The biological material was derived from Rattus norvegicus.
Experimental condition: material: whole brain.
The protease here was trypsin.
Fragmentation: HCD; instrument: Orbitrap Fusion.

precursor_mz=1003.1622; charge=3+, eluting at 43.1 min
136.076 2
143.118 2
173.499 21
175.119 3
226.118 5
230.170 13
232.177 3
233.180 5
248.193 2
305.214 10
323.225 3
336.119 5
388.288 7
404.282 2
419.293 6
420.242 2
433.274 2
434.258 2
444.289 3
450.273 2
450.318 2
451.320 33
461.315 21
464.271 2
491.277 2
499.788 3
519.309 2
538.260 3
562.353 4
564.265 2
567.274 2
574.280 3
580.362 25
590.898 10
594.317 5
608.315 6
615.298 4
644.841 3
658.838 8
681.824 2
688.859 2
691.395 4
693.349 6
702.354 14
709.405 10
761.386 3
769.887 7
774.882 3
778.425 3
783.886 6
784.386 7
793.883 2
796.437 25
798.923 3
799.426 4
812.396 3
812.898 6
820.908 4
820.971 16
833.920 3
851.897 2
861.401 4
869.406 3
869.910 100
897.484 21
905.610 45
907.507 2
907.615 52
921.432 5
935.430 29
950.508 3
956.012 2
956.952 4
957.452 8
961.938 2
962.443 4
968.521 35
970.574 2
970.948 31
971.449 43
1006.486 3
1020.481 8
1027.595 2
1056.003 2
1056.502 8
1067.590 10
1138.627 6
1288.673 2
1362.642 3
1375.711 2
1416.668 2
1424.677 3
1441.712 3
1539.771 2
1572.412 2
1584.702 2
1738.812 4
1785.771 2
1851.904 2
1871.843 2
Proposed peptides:
  (tmtpro)-RPGPSQAGC(cam)TSYGDMAVATSEEK(tmtpro), probability 99%
Mods: a TMTpro tag on the N-terminus, carbamidomethylation on C9 and a TMTpro tag on K23
Molecular formula: C113[13C]14H205N31[15N]4O44S2
Error: -0.8 ppm
Bond coverage: 17 of 22
Measured neutral mass: 3006.465 Da
Stretches of unproven order: P2-Q6, G8-C9
Peak identities:
136.076  imm(Y)
305.214  tag ion
336.119  int(YGD)
451.320  y1
461.315  b1
464.271  b6^2
491.277  b7-NH3^2
499.788  b7^2
538.260  int(PGPSQA)
562.353  y2-H2O
580.362  y2
608.315  b9^2
658.838  b10^2
691.395  y3-H2O
693.349  b11-H2O^2
702.354  b11^2
709.405  y3
774.882  b12-H2O^2
778.425  y4-H2O
783.886  b12^2
784.386  b12^2 M+1
793.883  y12-H2O^2
796.437  y4
812.396  b13^2
861.401  b14-NH3^2
869.910  b14^2
897.484  y5
935.430  b15^2
950.508  y6-H2O
961.938  b16-H2O^2
962.443  b16-NH3^2
968.521  y6
970.948  b16^2
971.449  b16^2 M+1
1020.481  b17^2
1056.003  b18^2
1067.590  y7
1138.627  y8
1424.677  y11-NH3
1441.712  y11
1738.812  b14